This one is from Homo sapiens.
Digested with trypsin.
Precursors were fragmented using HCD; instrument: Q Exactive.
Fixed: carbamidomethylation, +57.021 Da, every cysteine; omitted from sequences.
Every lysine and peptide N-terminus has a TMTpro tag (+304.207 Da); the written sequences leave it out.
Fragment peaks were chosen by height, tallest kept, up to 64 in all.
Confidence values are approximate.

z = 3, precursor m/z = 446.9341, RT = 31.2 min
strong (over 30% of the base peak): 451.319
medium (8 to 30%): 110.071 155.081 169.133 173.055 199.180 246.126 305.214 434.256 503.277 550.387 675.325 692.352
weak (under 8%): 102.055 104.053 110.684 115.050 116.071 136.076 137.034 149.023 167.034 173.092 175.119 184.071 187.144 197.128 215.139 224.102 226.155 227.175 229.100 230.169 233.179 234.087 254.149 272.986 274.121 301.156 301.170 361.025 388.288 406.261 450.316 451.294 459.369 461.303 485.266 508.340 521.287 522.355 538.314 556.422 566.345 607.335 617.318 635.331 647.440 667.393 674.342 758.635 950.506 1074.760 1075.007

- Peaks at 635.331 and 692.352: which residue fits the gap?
  The gap amounts to 57.021; the matching residue is glycine (G) at residue mass 57.021.

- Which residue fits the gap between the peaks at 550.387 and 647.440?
  The match is proline (P): gap 97.053, residue mass 97.053.

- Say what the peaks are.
  - y1 +K, 451.319
- y2 +V, 550.387
- y3 +P, 647.440
- b1 +E, 434.256
- b2 +S, 521.287
- b3 +N, 635.331
- b4 +G, 692.352
- b2-H2O, 503.277
- b3-H2O, 617.318
- b4-H2O, 674.342
- b4-NH3, 675.325
- a1, 406.261
- a3, 607.335
- GP internal, 155.081
- PV-CO internal, 169.133
- PV internal, 197.128
- GPV internal, 254.149
- immonium E, 102.055
- intact tag, 305.214

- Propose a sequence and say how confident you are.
  ESNGPVK - 99%

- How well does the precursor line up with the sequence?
  The m/z should be 446.9339 in theory, so the error is +0.3 ppm.

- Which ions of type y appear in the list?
  y1, y2 and y3.